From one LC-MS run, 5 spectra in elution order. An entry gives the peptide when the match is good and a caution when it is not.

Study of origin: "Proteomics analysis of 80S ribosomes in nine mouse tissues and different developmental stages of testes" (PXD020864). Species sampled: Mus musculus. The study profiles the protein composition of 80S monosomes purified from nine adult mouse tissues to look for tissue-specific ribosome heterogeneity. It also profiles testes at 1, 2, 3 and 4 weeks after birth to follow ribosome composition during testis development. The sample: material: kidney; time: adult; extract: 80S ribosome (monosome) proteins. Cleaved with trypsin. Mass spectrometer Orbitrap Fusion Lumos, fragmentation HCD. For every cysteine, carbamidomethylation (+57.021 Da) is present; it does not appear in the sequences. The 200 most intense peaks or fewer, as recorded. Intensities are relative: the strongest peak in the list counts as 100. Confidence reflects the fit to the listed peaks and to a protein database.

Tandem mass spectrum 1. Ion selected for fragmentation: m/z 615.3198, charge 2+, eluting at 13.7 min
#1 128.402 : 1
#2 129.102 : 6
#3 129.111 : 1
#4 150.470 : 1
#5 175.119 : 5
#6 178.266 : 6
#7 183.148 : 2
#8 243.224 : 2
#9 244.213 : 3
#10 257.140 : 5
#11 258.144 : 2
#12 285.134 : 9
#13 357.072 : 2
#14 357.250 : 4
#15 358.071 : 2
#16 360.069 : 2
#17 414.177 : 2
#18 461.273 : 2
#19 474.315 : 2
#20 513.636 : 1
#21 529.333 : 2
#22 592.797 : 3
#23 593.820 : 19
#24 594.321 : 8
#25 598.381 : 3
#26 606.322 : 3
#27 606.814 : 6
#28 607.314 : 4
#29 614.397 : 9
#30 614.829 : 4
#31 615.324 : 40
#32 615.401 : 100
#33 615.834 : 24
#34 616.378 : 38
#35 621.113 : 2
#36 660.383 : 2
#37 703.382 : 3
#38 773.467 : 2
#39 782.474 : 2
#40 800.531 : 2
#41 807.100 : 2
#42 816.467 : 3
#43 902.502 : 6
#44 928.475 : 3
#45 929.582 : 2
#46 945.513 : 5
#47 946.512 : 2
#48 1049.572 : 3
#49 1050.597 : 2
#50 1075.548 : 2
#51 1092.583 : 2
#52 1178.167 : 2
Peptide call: HFELGGDKK[Carbamyl]R (0.45); HFELGGDK[Carbamyl]KR (0.45)
Ion assignments (top candidate):
175.119,y1
257.140,a2
258.144,a2+i
285.134,b2
414.177,b3
474.315,y3
606.322,precursor-H2O(2+)
606.814,precursor-NH3(2+)
607.314,precursor-NH3(2+)+i
615.324,precursor(2+)
703.382,y6
816.467,y7
928.475,y8-NH3
945.513,y8
946.512,y8+i
1075.548,y9-NH3
1092.583,y9

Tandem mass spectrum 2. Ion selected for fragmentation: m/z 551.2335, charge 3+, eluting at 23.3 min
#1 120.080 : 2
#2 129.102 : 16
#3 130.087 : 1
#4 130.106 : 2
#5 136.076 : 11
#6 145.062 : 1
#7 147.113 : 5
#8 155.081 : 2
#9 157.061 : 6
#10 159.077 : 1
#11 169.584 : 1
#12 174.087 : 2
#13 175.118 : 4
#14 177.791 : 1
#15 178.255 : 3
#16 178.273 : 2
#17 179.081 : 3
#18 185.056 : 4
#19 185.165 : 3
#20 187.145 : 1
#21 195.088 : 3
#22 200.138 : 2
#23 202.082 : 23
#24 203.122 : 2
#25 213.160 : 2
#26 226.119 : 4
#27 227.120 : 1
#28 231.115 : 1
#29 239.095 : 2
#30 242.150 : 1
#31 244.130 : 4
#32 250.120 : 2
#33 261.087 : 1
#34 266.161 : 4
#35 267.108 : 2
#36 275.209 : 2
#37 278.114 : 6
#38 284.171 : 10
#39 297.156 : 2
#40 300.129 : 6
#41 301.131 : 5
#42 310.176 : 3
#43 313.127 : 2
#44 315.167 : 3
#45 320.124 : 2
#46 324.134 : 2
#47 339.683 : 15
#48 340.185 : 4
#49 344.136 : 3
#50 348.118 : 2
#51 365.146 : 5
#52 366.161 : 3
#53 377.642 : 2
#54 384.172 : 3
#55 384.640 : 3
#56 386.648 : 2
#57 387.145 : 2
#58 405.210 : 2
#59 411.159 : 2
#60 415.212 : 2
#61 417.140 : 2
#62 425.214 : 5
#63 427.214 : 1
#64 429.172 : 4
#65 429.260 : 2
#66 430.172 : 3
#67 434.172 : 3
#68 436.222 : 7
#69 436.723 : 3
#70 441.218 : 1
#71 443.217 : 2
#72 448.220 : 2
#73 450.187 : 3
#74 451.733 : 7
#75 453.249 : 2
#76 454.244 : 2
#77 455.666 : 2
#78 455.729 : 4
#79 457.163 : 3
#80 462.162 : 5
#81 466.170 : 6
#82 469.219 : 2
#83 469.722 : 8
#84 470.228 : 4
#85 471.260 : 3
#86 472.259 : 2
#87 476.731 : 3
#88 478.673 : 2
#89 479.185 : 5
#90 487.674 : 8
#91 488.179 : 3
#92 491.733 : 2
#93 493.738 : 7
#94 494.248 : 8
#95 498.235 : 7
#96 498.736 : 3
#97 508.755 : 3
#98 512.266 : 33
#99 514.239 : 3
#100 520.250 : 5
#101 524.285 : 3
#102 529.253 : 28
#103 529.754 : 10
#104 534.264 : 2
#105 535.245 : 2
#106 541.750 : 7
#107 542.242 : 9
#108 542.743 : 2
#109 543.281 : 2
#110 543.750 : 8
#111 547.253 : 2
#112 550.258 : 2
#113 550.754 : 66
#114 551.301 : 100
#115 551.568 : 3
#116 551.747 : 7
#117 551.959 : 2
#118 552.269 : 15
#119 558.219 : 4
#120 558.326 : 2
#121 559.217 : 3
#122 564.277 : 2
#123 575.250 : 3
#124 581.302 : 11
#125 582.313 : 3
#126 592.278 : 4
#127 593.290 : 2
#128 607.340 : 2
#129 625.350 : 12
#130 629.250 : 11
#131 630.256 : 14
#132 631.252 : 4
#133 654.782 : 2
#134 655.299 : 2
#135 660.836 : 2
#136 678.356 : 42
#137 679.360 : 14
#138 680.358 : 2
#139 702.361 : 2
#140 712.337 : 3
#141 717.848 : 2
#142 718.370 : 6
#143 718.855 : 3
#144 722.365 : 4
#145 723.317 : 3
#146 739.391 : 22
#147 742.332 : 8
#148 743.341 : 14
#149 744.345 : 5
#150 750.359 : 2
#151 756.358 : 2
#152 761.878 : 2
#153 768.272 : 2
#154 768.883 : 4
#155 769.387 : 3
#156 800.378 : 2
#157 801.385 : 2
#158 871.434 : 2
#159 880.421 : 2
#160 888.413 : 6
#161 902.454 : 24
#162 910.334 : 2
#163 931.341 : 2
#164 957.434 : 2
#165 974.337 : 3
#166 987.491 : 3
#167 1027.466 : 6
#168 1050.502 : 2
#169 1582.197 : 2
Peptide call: [Carbamyl]-YHGHSM[Oxidation]SDPGVSYR (0.75)
Ion assignments:
136.076,Imm-Y
175.118,y1
179.081,a1
226.119,int(GVS-H2O)
227.120,int(GVS-H2O)+i
244.130,int(GVS)
313.127,b5(2+)
339.683,y6(2+)
340.185,y6(2+)+i
344.136,b2
377.642,b6-H2O(2+)
386.648,b6(2+)
425.214,y3
478.673,b8-H2O(2+)
487.674,b8(2+)
488.179,b8(2+)+i
514.239,y9(2+)
524.285,y4
564.277,y5-NH3
581.302,y5
654.782,y12(2+)
678.356,y6
679.360,y6+i
680.358,y6+2i
723.317,y13(2+)
880.421,y8
974.337,b8
1027.466,y9

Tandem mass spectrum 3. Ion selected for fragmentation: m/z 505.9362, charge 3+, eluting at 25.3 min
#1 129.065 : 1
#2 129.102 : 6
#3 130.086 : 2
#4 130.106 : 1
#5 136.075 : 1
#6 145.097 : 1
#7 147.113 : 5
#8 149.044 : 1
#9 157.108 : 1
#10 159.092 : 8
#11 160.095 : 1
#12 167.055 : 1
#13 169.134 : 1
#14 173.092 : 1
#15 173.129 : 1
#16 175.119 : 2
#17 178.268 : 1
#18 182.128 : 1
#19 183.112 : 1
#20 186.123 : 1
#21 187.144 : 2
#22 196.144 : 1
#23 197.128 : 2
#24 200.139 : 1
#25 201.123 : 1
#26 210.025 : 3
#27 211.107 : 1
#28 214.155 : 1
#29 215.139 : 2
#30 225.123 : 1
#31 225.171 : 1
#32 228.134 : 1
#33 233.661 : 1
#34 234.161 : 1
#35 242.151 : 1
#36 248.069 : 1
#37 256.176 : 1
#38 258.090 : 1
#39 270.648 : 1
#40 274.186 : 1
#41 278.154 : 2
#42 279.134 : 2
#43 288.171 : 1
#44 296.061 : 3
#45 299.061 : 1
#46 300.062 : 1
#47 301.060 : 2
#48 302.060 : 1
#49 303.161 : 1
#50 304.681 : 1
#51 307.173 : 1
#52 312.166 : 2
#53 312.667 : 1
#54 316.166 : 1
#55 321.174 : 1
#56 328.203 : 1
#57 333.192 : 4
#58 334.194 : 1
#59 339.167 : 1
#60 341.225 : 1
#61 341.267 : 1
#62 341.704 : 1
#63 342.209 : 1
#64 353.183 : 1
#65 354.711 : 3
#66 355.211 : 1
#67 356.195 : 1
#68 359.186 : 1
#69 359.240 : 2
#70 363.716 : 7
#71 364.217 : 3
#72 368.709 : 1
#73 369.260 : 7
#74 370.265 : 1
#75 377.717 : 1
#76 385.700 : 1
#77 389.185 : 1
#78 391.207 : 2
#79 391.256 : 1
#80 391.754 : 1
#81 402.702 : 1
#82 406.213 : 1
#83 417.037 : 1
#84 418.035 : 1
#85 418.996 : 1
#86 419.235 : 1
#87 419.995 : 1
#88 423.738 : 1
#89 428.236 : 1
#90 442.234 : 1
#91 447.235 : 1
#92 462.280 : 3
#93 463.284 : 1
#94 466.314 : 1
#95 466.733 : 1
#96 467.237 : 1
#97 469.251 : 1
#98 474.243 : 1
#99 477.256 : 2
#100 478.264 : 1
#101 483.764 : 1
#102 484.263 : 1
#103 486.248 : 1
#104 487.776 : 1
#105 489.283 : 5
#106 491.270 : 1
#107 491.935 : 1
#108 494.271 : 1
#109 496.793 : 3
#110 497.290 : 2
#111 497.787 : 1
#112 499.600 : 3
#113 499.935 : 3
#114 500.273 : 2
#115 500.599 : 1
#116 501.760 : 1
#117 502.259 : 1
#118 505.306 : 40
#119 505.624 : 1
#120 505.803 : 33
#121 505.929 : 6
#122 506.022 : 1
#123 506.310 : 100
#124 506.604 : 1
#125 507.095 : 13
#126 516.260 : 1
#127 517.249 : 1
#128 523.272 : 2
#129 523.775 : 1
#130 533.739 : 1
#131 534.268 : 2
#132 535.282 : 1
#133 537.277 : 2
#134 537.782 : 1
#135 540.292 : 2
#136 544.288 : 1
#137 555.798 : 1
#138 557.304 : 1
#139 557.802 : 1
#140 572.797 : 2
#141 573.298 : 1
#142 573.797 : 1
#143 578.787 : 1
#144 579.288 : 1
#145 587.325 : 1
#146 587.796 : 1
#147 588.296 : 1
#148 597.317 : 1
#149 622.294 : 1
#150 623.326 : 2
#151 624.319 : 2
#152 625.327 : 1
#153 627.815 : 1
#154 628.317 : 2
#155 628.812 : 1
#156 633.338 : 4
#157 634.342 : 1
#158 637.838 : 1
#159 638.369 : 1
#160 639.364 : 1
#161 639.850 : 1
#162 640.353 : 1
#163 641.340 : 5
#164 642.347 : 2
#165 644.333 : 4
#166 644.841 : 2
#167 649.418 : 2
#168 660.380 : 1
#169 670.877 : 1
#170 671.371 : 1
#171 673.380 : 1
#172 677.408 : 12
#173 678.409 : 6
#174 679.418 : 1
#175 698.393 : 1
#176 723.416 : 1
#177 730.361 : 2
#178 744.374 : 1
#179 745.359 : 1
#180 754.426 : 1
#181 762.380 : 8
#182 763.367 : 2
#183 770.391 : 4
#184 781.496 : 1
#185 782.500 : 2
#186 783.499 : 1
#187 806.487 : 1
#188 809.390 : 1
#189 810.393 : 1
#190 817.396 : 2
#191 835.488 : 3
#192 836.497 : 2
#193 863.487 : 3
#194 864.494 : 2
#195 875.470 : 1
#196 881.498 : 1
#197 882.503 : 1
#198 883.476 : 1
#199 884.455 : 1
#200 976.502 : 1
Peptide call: [Carbamyl]-RKPDTIEVQQMK (0.50); RK[Carbamyl]PDTIEVQQMK (0.35)
Ion assignments (top candidate):
129.102,y1-H2O
130.086,y1-NH3
130.106,y1-H2O+i
147.113,y1
270.648,b4(2+)
278.154,y2
312.166,b5-H2O(2+)
312.667,b5-H2O(2+)+i
321.174,b5(2+)
328.203,b2
356.195,int(VQQ)
368.709,b6-H2O(2+)
377.717,b6(2+)
389.185,y3-NH3
406.213,y3
442.234,b7(2+)
516.260,y4-H2O
517.249,y4-NH3
534.268,y4
537.277,y9-H2O(2+)
537.782,y9-H2O(2+)+i
540.292,b4
555.798,b9(2+)
623.326,b5-H2O
624.319,b5-NH3
625.327,b5-NH3+i
633.338,y5
634.342,y5+i
641.340,b5
642.347,b5+i
744.374,y6-H2O
745.359,y6-NH3
754.426,b6
762.380,y6
875.470,y7
883.476,b7
976.502,y8

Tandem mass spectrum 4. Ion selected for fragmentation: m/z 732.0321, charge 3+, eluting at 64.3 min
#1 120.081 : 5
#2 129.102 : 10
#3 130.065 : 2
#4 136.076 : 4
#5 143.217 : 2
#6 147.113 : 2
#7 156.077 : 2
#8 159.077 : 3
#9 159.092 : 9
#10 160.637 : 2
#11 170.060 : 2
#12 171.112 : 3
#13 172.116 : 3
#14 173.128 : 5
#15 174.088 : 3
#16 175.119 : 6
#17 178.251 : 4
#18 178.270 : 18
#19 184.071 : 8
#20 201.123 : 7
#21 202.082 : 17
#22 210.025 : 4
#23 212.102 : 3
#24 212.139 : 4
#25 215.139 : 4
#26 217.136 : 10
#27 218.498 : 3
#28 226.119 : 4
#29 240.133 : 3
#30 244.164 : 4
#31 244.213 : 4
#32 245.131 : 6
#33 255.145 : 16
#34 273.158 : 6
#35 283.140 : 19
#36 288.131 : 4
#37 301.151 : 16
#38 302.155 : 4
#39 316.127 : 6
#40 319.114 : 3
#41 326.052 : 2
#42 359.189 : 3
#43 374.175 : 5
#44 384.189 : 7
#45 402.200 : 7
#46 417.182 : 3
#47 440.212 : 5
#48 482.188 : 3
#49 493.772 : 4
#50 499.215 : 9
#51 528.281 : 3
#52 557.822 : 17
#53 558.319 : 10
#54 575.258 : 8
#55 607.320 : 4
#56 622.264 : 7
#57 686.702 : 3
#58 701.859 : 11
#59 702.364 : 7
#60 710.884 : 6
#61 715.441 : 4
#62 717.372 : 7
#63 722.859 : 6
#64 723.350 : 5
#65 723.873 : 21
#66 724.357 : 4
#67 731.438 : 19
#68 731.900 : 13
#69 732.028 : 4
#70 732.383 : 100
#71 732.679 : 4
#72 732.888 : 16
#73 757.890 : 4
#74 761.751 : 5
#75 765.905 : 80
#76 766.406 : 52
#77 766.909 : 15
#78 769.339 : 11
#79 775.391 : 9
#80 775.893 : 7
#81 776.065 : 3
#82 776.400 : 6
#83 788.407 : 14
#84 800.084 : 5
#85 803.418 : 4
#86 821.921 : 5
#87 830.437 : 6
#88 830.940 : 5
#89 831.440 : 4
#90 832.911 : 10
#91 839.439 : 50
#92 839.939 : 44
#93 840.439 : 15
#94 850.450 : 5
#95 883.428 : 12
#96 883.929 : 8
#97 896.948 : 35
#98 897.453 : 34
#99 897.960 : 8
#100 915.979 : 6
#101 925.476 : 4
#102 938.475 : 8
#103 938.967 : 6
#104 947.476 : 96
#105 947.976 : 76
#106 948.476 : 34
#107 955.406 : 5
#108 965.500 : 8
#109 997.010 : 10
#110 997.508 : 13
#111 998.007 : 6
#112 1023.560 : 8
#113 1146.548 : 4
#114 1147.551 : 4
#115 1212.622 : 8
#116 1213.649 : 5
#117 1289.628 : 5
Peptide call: [Carbamyl]-GTVTDFPGFDGRADAEVLRK (0.30)
Ion assignments:
120.081,Imm-F
129.102,y1-H2O
147.113,y1
173.128,int(TV-CO)
174.088,a2
184.071,b2-H2O
201.123,int(TV)
202.082,b2
273.158,a3
283.140,b3-H2O
301.151,b3
302.155,b3+i
384.189,b4-H2O
402.200,b4
499.215,b5-H2O
557.822,y10(2+)
558.319,y10(2+)+i
715.441,y6
717.372,y13(2+)
765.905,y14(2+)
766.406,y14(2+)+i
766.909,y14(2+)+2i
830.437,y15-H2O(2+)
830.940,y15-H2O(2+)+i
831.440,y15-H2O(2+)+2i
839.439,y15(2+)
839.939,y15(2+)+i
840.439,y15(2+)+2i
896.948,y16(2+)
897.453,y16(2+)+i
897.960,y16(2+)+2i
938.475,y17-H2O(2+)
947.476,y17(2+)
947.976,y17(2+)+i
948.476,y17(2+)+2i
997.010,y18(2+)
997.508,y18(2+)+i
998.007,y18(2+)+2i
1212.622,y11-NH3

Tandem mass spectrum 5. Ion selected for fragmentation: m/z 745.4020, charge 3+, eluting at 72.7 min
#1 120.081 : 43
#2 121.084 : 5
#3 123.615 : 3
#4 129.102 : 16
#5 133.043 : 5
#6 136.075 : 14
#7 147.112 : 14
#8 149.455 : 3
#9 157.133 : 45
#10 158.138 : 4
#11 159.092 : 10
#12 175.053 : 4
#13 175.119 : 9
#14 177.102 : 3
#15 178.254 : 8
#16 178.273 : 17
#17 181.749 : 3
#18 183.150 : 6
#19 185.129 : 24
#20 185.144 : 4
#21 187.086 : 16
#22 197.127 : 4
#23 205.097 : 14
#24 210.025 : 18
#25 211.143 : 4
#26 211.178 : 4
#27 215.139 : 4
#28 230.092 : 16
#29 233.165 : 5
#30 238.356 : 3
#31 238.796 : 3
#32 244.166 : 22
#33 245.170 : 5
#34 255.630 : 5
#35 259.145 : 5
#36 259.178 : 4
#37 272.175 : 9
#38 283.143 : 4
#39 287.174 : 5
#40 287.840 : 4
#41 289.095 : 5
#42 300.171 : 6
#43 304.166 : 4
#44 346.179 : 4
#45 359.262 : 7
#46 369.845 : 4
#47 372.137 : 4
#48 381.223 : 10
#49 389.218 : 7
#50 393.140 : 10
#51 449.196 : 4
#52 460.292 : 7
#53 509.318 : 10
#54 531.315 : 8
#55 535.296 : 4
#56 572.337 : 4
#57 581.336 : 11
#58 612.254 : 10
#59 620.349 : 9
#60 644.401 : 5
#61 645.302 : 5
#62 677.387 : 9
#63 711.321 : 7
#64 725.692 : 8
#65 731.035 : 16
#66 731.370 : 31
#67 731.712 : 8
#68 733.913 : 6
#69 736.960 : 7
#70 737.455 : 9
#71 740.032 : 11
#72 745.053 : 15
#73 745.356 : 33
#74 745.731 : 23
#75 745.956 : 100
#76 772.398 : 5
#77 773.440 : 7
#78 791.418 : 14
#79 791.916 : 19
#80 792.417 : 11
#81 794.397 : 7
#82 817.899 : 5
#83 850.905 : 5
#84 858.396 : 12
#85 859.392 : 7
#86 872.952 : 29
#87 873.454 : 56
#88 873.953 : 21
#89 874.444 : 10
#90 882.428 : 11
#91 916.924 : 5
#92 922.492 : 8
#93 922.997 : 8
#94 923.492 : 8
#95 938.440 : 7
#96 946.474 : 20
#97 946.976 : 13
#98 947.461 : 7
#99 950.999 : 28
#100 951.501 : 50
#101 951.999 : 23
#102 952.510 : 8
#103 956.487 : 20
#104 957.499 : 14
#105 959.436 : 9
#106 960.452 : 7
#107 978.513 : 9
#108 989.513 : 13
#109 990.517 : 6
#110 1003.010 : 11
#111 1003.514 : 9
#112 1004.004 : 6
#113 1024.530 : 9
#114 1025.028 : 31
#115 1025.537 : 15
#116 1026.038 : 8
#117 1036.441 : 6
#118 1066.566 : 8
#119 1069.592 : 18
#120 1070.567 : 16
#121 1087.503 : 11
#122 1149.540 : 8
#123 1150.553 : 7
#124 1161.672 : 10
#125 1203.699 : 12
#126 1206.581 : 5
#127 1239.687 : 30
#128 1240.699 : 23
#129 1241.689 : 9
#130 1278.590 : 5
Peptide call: ALFGVYDNIGILGNFEKHPK with an M+2 precursor (0.99)
PTMs: none; Chemical formula: C105H158N26O28; Calculated mass: 2231.1739 Da; Intensity explained: 44%; Cleavages seen: 13 of 19
Ion assignments:
120.081,Imm-F
121.084,Imm-F+i
129.102,y1-H2O
136.075,Imm-Y
147.112,y1
157.133,a2
158.138,a2+i
185.129,b2
244.166,y2
245.170,y2+i
304.166,int(FGV)
381.223,y3
389.218,b4
393.140,int(YDN)
509.318,y4
535.296,y9(2+)
620.349,y11(2+)
733.913,y13(2+)
791.418,y14(2+)
791.916,y14(2+)+i
792.417,y14(2+)+2i
872.952,y15(2+)
873.454,y15(2+)+i
873.953,y15(2+)+2i
922.492,y16(2+)
922.997,y16(2+)+i
923.492,y16(2+)+2i
950.999,y17(2+)
951.501,y17(2+)+i
951.999,y17(2+)+2i
956.487,y8
1024.530,y18(2+)
1025.028,y18(2+)+i
1025.537,y18(2+)+2i
1026.038,y18(2+)+3i
1069.592,y9
1239.687,y11
1240.699,y11+i